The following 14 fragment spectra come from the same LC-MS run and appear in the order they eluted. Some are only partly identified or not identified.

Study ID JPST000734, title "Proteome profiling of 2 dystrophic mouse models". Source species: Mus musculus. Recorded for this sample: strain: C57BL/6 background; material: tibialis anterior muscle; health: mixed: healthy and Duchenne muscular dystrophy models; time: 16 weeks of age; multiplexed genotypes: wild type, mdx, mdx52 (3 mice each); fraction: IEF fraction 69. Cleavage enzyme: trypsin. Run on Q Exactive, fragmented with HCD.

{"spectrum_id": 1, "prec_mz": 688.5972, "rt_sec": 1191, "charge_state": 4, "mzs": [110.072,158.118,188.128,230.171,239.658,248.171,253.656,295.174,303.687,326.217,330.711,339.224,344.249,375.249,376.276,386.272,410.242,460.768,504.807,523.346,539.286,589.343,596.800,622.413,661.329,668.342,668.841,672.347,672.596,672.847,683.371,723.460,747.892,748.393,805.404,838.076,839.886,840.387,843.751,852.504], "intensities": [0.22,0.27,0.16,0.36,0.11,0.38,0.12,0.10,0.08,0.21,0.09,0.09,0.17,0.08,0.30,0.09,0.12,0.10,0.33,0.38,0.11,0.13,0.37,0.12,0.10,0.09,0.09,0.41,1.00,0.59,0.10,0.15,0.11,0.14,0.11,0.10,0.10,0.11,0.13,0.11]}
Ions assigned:
* 376.28 = y1
* 523.35 = y2
* 622.41 = y3
* 723.46 = y4
* 852.50 = y5
* 504.81 = y6²⁺
* 683.37 = y9²⁺
* 747.89 = y10²⁺
* 805.40 = y11²⁺
* 386.27 = b1
* 253.66 = b2-NH3²⁺
* 672.35 = precursor-CH4SO⁴⁺
* 110.07 = Imm-H
* 230.17 = cleaved tag
* 672.60 = precursor-CH4SO⁴⁺ M+1
* 672.85 = precursor-CH4SO⁴⁺ M+2
* 748.39 = y10²⁺ M+1
Peptide candidates:
* (+229.16)-RHM(+15.99)VNEEDENQDRETVFK(+229.16) via the M+1 peak | 0.95
Modified residues: a TMT 6/10/11-plex tag on the N-terminus, oxidation on M3 and a TMT 6/10/11-plex tag on K18 | Share of listed intensity explained: 59% | Species: Mus musculus

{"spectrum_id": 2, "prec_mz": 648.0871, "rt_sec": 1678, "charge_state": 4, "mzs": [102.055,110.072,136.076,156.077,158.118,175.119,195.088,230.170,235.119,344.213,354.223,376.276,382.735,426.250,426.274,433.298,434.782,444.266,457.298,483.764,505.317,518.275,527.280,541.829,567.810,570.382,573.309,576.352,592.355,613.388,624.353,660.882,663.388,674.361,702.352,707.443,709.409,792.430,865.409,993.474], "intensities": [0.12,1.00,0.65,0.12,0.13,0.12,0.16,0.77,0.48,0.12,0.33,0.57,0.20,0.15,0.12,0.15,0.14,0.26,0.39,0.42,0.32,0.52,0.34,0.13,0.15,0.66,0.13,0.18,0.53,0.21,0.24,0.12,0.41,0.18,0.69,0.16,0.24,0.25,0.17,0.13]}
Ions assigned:
* 376.28 = y1
* 433.30 = y2
* 624.35 = y9²⁺
* 444.27 = b2
* 573.31 = b3
* 702.35 = b4
* 865.41 = b5
* 993.47 = b6
* 613.39 = y4-CH4SO
* 592.36 = y9-CH4SO²⁺
* 674.36 = a4
* 102.06 = Imm-E
* 110.07 = Imm-H
* 136.08 = Imm-Y
* 230.17 = cleaved tag
Peptide candidates:
* (+229.16)-VDEEYQNPHTVDRVPM(+15.99)GK(+229.16) via the M+1 peak | 0.75
* (+229.16)-VDEEYQNPHTVDRVP(+15.99)MGK(+229.16) via the M+1 peak | 0.15
Positional isomers that this scan does not fully resolve.
Species: Mus musculus

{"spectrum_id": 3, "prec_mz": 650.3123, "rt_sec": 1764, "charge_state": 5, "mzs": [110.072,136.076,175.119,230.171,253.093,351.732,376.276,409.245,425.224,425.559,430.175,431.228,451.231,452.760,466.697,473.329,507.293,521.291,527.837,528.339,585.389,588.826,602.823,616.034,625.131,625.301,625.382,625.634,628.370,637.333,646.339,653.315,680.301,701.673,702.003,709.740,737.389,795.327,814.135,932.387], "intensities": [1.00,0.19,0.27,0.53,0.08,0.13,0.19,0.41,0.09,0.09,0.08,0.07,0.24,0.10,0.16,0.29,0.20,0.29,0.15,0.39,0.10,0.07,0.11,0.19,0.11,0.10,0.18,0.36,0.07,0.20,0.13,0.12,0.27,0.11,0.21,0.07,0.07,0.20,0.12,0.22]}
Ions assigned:
* 175.12 = y1
* 451.23 = y3
* 680.30 = y5
* 795.33 = y6
* 932.39 = y7
* 466.70 = y7²⁺
* 351.73 = b2²⁺
* 409.25 = b3²⁺
* 452.76 = b4²⁺
* 521.29 = b5²⁺
* 602.82 = b6²⁺
* 646.34 = b7²⁺
* 431.23 = b7³⁺
* 625.30 = b12³⁺
* 701.67 = b15³⁺
* 637.33 = b7-H2O²⁺
* 253.09 = internal-HD
* 110.07 = Imm-H
* 136.08 = Imm-Y
* 230.17 = cleaved tag
* 625.63 = b12³⁺ M+1
* 702.00 = b15³⁺ M+1
Peptide candidates:
* (+229.16)-K(+229.16)DDSHYSLC(+57.02)HGDTAGVIHDNDFER via the M+1 peak | 0.99
Modified residues: a TMT 6/10/11-plex tag on the N-terminus, a TMT 6/10/11-plex tag on K1 and carbamidomethylation on C9 | Share of listed intensity explained: 68% | Species: Mus musculus

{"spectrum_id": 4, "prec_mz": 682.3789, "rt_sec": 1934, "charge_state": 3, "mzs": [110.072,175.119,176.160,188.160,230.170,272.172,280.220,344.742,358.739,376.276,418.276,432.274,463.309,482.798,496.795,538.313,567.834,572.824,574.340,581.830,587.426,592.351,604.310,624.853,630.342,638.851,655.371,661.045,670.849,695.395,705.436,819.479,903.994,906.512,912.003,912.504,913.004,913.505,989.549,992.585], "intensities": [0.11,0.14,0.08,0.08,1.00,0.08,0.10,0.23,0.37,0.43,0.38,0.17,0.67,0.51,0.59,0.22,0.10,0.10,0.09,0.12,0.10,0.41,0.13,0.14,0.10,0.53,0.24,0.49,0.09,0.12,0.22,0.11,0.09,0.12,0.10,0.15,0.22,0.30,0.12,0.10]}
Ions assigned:
* 376.28 = y1
* 463.31 = y2
* 592.35 = y3
* 705.44 = y4
* 819.48 = y5
* 906.51 = y6
* 587.43 = b1
* 358.74 = b2²⁺
* 432.27 = b3²⁺
* 992.59 = b4
* 496.80 = b4²⁺
* 670.85 = b7²⁺
* 574.34 = y3-H2O
* 989.55 = y7-CH4SO
* 661.05 = precursor-CH4SO³⁺
* 230.17 = cleaved tag
Peptide candidates:
* (+229.16)-K(+229.16)EFEM(+15.99)SNLQ(+0.98)SK(+229.16) | 0.99
Modified residues: a TMT 6/10/11-plex tag on the N-terminus, a TMT 6/10/11-plex tag on K1, oxidation on M5, deamidation on Q9 and a TMT 6/10/11-plex tag on K11 | Error: +1.4 ppm | Share of listed intensity explained: 54%

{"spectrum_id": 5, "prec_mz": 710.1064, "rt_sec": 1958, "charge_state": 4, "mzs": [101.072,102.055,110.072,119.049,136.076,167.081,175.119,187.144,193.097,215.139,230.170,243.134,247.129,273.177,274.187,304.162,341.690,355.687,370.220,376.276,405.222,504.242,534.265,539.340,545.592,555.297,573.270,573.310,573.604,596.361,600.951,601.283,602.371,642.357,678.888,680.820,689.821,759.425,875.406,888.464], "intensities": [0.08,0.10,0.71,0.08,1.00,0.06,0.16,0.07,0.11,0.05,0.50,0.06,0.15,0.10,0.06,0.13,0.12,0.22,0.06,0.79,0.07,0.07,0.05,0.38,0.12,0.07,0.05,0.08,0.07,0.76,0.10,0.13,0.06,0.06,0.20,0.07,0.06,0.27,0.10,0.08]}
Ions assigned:
* 376.28 = y1
* 539.34 = y2
* 596.36 = y3
* 759.43 = y4
* 888.46 = y5
* 573.31 = b3
* 355.69 = b4²⁺
* 405.22 = b5²⁺
* 534.27 = b7²⁺
* 689.82 = b10²⁺
* 545.59 = b12³⁺
* 555.30 = b3-H2O
* 680.82 = b10-H2O²⁺
* 187.14 = internal-TL-CO
* 215.14 = internal-TL
* 243.13 = internal-LE
* 101.07 = Imm-Q
* 102.06 = Imm-E
* 110.07 = Imm-H
* 136.08 = Imm-Y
* 230.17 = cleaved tag
Peptide candidates:
* (+229.16)-EP(+15.99)THVEESHSQQTTLEYGYK(+229.16) | 0.70

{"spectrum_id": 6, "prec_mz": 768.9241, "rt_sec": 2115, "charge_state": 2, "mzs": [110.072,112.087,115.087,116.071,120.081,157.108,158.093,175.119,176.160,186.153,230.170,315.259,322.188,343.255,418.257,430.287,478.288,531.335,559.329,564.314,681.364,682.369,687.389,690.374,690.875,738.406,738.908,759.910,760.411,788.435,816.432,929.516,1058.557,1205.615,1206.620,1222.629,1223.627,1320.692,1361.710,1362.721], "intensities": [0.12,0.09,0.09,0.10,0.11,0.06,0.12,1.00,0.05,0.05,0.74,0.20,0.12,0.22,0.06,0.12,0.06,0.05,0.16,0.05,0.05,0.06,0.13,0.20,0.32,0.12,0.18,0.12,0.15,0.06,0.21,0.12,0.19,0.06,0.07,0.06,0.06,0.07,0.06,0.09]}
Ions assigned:
* 175.12 = y1
* 478.29 = y3
* 343.26 = b1
* 430.29 = b2
* 559.33 = b3
* 687.39 = b4
* 816.43 = b5
* 929.52 = b6
* 1058.56 = b7
* 1205.62 = b8
* 681.36 = b9²⁺
* 157.11 = y1-H2O
* 158.09 = y1-NH3
* 315.26 = a1
* 531.34 = a3
* 788.44 = a5
* 759.91 = precursor-NH3²⁺
* 112.09 = Imm-R-NH3
* 120.08 = Imm-F
* 230.17 = cleaved tag
* 760.41 = precursor-NH3²⁺ M+1
* 1206.62 = b8 M+1
Peptide candidates:
* (+229.16)-LSEQELEFRR via the M+1 peak | 0.99
Modified residues: a TMT 6/10/11-plex tag on the N-terminus | Share of listed intensity explained: 69% | Species: Mus musculus

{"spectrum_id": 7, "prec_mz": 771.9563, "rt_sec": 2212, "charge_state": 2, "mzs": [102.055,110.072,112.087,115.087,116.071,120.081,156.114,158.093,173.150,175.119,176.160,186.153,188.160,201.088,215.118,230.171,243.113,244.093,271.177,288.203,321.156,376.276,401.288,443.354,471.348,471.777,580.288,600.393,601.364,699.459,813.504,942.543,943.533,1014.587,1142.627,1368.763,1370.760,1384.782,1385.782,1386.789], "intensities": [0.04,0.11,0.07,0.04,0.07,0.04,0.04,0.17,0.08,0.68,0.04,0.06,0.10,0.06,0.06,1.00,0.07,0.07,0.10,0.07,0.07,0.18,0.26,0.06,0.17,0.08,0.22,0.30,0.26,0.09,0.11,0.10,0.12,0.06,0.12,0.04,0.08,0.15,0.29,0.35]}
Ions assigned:
* 175.12 = y1
* 288.20 = y2
* 401.29 = y3
* 601.36 = y5
* 471.35 = b2
* 600.39 = b3
* 699.46 = b4
* 813.50 = b5
* 942.54 = b6
* 471.78 = b6²⁺
* 1142.63 = b8
* 158.09 = y1-NH3
* 271.18 = y2-NH3
* 443.35 = a2
* 201.09 = internal-EA
* 244.09 = internal-NE
* 102.06 = Imm-E
* 112.09 = Imm-R-NH3
* 230.17 = cleaved tag
Peptide candidates:
* K(+229.16)LEVNEAELLR | 0.60
* (+229.16)-KLEVNEAELLR | 0.35
Positional isomers that this scan does not fully resolve.
Species: Mus musculus

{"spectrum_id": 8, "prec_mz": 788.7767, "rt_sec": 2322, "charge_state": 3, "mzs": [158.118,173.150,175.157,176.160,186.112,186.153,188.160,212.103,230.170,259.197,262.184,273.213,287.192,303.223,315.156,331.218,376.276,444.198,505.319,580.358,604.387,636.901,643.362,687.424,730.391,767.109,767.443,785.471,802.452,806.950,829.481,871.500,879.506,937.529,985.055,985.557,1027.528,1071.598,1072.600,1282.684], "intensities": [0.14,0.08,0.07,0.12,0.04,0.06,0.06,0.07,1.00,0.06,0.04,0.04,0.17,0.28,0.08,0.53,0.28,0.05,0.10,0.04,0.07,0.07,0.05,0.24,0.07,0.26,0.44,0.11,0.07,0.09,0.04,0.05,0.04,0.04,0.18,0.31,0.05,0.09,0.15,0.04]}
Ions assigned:
* 376.28 = y1
* 505.32 = y2
* 604.39 = y3
* 331.22 = b1
* 643.36 = b4
* 730.39 = b5
* 1027.53 = b8
* 806.95 = b11²⁺
* 687.42 = y4-CH4SO
* 802.45 = y5-CH4SO
* 303.22 = a1
* 767.11 = precursor-CH4SO³⁺
* 230.17 = cleaved tag
* 767.44 = precursor-CH4SO³⁺ M+1
Peptide candidates:
* (+229.16)-TPNTSPAELK(+229.16)DM(+15.99)VEK(+229.16) via the M+1 peak | 0.99
Modified residues: a TMT 6/10/11-plex tag on the N-terminus, a TMT 6/10/11-plex tag on K10, oxidation on M12 and a TMT 6/10/11-plex tag on K15 | Share of listed intensity explained: 61% | Species: Mus musculus

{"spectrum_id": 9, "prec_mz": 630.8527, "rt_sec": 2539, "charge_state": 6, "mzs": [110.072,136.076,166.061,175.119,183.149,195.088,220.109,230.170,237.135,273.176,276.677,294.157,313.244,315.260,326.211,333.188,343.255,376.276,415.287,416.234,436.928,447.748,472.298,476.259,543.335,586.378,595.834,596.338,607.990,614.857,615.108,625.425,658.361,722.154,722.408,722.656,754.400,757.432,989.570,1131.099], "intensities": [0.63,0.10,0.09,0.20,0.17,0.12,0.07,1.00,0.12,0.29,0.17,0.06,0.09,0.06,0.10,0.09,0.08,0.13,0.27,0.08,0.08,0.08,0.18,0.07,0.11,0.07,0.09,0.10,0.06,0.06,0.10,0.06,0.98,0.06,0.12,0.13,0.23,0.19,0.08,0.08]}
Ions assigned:
* 175.12 = y1
* 333.19 = y3
* 595.83 = y8²⁺
* 607.99 = y13³⁺
* 343.26 = b1
* 472.30 = b2
* 543.34 = b3
* 658.36 = b4
* 757.43 = b5
* 447.75 = b6²⁺
* 476.26 = b7²⁺
* 436.93 = b8³⁺
* 315.26 = a1
* 195.09 = internal-HG
* 237.14 = internal-VH
* 294.16 = internal-VHG
* 415.29 = internal-GK(+229.16)
* 625.43 = internal-GK(+229.16)PL
* 110.07 = Imm-H
* 230.17 = cleaved tag
* 596.34 = y8²⁺ M+1
Peptide candidates:
* (+229.16)-LEADVHGK(+229.16)PLPTIEW(+3.99)LRGDK(+229.16)EIEESAR | 0.30

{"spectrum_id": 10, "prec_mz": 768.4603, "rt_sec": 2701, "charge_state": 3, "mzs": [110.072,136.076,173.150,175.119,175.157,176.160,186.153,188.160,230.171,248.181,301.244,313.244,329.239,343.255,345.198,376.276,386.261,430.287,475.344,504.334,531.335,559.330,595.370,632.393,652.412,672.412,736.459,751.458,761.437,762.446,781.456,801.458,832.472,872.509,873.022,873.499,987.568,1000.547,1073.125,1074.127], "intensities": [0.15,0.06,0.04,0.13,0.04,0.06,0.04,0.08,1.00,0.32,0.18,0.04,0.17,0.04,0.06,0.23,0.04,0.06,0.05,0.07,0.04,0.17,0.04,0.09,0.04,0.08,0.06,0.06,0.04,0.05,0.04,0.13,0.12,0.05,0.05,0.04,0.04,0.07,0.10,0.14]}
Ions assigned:
* 376.28 = y1
* 504.33 = y2
* 632.39 = y3
* 761.44 = y4
* 832.47 = y5
* 595.37 = y6²⁺
* 751.46 = y9²⁺
* 987.57 = y13²⁺
* 329.24 = b1
* 430.29 = b2
* 559.33 = b3
* 672.41 = b4
* 801.46 = b5
* 1000.55 = b7
* 301.24 = a1
* 531.34 = a3
* 762.45 = precursor-NH3³⁺
* 230.17 = cleaved tag
Peptide candidates:
* (+229.16)-VTELEAQLK(+229.16)AEQQK(+229.16) via the M+1 peak | 0.99
Modified residues: a TMT 6/10/11-plex tag on the N-terminus, a TMT 6/10/11-plex tag on K9 and a TMT 6/10/11-plex tag on K14 | Share of listed intensity explained: 61% | Species: Mus musculus

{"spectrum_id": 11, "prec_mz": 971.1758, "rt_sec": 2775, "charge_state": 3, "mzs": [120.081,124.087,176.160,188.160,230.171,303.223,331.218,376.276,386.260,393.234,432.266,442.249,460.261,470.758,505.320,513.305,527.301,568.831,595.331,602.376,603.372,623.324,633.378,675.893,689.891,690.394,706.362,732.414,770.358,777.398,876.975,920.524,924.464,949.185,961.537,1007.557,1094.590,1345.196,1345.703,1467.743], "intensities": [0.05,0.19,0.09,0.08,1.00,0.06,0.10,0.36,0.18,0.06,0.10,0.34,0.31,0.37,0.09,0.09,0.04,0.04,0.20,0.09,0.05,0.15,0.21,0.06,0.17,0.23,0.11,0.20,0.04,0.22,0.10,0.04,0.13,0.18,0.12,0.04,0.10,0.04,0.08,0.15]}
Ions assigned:
* 376.28 = y1
* 505.32 = y2
* 633.38 = y4
* 920.52 = y7
* 1007.56 = y8
* 1094.59 = y9
* 1467.74 = y12
* 961.54 = y14²⁺
* 331.22 = b1
* 460.26 = b2
* 623.32 = b3
* 770.36 = b4
* 442.25 = b2-H2O
* 706.36 = b4-CH4SO
* 777.40 = b5-CH4SO
* 924.46 = b6-CH4SO
* 303.22 = a1
* 432.27 = a2
* 595.33 = a3
* 949.19 = precursor-CH4SO³⁺
* 120.08 = Imm-F
* 230.17 = cleaved tag
Peptide candidates:
* (+229.16)-TEYM(+15.99)AFPK(+229.16)PFESSSSLGAEK(+229.16) via the M+2 peak | 0.90
Modified residues: a TMT 6/10/11-plex tag on the N-terminus, oxidation on M4, a TMT 6/10/11-plex tag on K8 and a TMT 6/10/11-plex tag on K20 | Share of listed intensity explained: 65% | Species: Mus musculus

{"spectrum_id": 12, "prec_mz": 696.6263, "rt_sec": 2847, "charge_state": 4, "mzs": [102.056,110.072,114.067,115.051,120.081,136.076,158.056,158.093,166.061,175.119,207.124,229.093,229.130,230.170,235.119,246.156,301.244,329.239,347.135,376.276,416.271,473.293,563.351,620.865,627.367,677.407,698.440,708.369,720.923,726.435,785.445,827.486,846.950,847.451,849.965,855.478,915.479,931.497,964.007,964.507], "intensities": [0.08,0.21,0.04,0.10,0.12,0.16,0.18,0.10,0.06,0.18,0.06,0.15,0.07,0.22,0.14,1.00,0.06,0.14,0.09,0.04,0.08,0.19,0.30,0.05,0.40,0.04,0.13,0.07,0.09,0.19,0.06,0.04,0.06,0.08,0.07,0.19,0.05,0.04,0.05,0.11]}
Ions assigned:
* 175.12 = y1
* 246.16 = y2
* 708.37 = y6
* 846.95 = y15²⁺
* 915.48 = y16²⁺
* 964.01 = y17²⁺
* 329.24 = b1
* 416.27 = b2
* 473.29 = b3
* 627.37 = b5
* 726.44 = b6
* 855.48 = b7
* 158.09 = y1-NH3
* 229.13 = y2-NH3
* 301.24 = a1
* 698.44 = a6
* 827.49 = a7
* 207.12 = internal-PH-CO
* 235.12 = internal-PH
* 102.06 = Imm-E
* 110.07 = Imm-H
* 120.08 = Imm-F
* 230.17 = cleaved tag
* 847.45 = y15²⁺ M+1
* 964.51 = y17²⁺ M+1
Peptide candidates:
* (+229.16)-VSGPGVEPHGVLREVTTEFTVDAR via the M+2 peak | 0.90
Modified residues: a TMT 6/10/11-plex tag on the N-terminus | Share of listed intensity explained: 73% | Species: Mus musculus

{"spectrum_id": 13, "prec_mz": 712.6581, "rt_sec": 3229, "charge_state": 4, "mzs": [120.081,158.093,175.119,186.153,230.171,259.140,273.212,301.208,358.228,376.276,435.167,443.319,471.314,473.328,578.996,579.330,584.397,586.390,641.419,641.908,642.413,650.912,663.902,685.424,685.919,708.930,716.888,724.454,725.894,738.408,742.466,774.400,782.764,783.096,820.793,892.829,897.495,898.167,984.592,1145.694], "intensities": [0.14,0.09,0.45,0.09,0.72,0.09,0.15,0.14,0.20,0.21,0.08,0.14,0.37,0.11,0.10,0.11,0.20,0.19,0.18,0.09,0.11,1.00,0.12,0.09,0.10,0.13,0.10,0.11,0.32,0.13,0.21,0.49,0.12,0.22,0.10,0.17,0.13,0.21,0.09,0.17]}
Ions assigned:
* 175.12 = y1
* 586.39 = y8²⁺
* 650.91 = y9²⁺
* 579.00 = y12³⁺
* 301.21 = b1
* 358.23 = b2
* 471.31 = b3
* 584.40 = b4
* 641.42 = b5
* 742.47 = b6
* 984.59 = b8
* 716.89 = b11²⁺
* 774.40 = b12²⁺
* 782.76 = b17³⁺
* 158.09 = y1-NH3
* 259.14 = y2-NH3
* 641.91 = y9-H2O²⁺
* 724.45 = b6-H2O
* 273.21 = a1
* 443.32 = a3
* 435.17 = internal-M(+31.99)RD
* 230.17 = cleaved tag
* 579.33 = y12³⁺ M+1
* 642.41 = y9-H2O²⁺ M+1
* 783.10 = b17³⁺ M+1
Peptide candidates:
* (+229.16)-AGLLGTLEEM(+31.99)RDEK(+229.16)LAQLITR | 0.85
Modified residues: a TMT 6/10/11-plex tag on the N-terminus, dioxidation on M10 and a TMT 6/10/11-plex tag on K14 | Error: +3.2 ppm | Share of listed intensity explained: 72% | Species: Mus musculus

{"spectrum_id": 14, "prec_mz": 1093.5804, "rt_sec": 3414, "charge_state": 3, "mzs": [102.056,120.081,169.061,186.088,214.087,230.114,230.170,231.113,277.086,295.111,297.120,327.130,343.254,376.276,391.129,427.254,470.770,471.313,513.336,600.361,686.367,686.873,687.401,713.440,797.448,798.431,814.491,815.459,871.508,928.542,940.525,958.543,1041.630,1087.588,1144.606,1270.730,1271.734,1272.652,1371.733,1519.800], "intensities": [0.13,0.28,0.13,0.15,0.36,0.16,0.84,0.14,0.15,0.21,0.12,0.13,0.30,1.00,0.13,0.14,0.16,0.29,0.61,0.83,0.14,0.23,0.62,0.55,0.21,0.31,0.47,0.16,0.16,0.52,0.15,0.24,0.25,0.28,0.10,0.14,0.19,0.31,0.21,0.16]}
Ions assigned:
* 376.28 = y1
* 513.34 = y2
* 687.40 = y4
* 815.46 = y5
* 928.54 = y6
* 1041.63 = y7
* 1270.73 = y9
* 343.25 = b1
* 471.31 = b2
* 600.36 = b3
* 713.44 = b4
* 814.49 = b5
* 871.51 = b6
* 958.54 = b7
* 1087.59 = b8
* 1144.61 = b9
* 1272.65 = b10
* 1371.73 = b11
* 798.43 = y5-NH3
* 940.53 = b7-H2O
* 186.09 = internal-GQ
* 230.11 = internal-TQ
* 277.09 = internal-M(+15.99)E
* 295.11 = internal-FM(+15.99)
* 391.13 = internal-M(+15.99)EN
* 102.06 = Imm-E
* 120.08 = Imm-F
* 230.17 = cleaved tag
* 1271.73 = y9 M+1
Peptide candidates:
* (+229.16)-LQELTGSEGQVFM(+15.99)ENVTQLLQSSHK(+229.16) via the M+1 peak | 0.98
Modified residues: a TMT 6/10/11-plex tag on the N-terminus, oxidation on M13 and a TMT 6/10/11-plex tag on K25 | Share of listed intensity explained: 84% | Species: Mus musculus